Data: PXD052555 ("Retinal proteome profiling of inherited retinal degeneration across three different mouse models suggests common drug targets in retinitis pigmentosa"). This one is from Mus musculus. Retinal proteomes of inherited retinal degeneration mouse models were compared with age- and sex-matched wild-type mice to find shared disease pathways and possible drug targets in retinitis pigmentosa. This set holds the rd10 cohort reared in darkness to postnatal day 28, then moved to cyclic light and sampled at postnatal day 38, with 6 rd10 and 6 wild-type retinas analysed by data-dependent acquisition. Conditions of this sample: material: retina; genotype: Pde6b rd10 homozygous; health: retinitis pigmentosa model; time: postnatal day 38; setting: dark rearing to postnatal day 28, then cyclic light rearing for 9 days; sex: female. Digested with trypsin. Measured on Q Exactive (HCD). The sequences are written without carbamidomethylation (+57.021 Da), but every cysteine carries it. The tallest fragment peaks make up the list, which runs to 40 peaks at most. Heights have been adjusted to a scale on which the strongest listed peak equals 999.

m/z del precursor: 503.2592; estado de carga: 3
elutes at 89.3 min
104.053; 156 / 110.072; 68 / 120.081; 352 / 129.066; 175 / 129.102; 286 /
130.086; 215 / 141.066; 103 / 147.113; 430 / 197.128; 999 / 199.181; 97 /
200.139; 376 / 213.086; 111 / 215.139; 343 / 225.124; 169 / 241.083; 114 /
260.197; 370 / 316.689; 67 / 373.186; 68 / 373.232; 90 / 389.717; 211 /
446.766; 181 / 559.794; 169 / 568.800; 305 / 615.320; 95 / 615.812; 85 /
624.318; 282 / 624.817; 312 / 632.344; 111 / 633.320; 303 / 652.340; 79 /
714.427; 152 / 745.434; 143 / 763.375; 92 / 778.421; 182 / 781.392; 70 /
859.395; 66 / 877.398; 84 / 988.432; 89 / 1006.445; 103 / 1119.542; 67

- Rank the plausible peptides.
  ELEEDFIRSELK, 99%

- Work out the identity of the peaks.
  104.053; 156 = ? / 110.072; 68 = ? / 120.081; 352 = immonium F / 129.066; 175 = ? / 129.102; 286 = y1-H2O /
130.086; 215 = y1-NH3 / 141.066; 103 = ? / 147.113; 430 = y1 / 197.128; 999 = ? / 199.181; 97 = ? /
200.139; 376 = ? / 213.086; 111 = ? / 215.139; 343 = a2 / 225.124; 169 = b2-H2O / 241.083; 114 = ? /
260.197; 370 = y2 / 316.689; 67 = y5++ / 373.186; 68 = ? / 373.232; 90 = y6++ / 389.717; 211 = ? /
446.766; 181 = y7++ / 559.794; 169 = y9-H2O++ / 568.800; 305 = y9++ / 615.320; 95 = ? / 615.812; 85 = ? /
624.318; 282 = y10-H2O++ / 624.817; 312 = y10-H2O++ 13C / 632.344; 111 = ? / 633.320; 303 = y10++ / 652.340; 79 = ? /
714.427; 152 = ? / 745.434; 143 = ? / 763.375; 92 = ? / 778.421; 182 = ? / 781.392; 70 = ? /
859.395; 66 = ? / 877.398; 84 = ? / 988.432; 89 = ? / 1006.445; 103 = ? / 1119.542; 67 = ?

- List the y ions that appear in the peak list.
  y1, y2, y5, y6, y7, y9 and y10.